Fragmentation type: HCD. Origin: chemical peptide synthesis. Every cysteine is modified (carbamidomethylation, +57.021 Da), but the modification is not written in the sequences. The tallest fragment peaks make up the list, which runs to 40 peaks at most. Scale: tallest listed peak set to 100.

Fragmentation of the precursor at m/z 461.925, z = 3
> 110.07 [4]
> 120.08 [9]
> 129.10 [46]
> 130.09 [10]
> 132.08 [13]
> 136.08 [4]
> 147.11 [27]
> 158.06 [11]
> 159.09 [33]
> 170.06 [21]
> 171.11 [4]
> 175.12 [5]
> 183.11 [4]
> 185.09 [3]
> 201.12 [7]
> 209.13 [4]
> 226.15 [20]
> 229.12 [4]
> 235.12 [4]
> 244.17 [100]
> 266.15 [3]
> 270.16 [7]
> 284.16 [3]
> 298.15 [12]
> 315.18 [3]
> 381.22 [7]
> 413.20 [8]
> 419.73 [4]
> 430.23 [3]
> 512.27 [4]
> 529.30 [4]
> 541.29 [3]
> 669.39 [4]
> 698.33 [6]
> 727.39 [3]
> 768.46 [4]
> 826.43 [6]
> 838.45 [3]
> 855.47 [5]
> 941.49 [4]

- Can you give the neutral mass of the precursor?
  1382.753 Da = 3 × (m/z − 1.00728).

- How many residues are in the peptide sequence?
  12 residues long.

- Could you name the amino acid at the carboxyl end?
  It is lysine (K).

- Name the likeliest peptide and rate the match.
  #1 WKKPSVEVADPK (99%)

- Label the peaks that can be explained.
  - 244.17: y2
- 129.10: y1-H2O
- 159.09: imm W
- 147.11: y1
- 226.15: y2-H2O
- 298.15: b2-NH3
- 130.09: y1-NH3
- 413.20: y4-NH3
- 201.12: internal VE-CO
- 826.43: y8-H2O
- 855.47: b7
- 229.12: internal VE
- 171.11: internal VA
- 529.30: y5
- 419.73: b7-NH3²⁺
- 512.27: y5-NH3
- 941.49: y9
- 284.16: internal PSV
- 315.18: b2
- 266.15: internal PSV-H2O
- 185.09: internal PS
- 430.23: y4
- 838.45: b7-NH3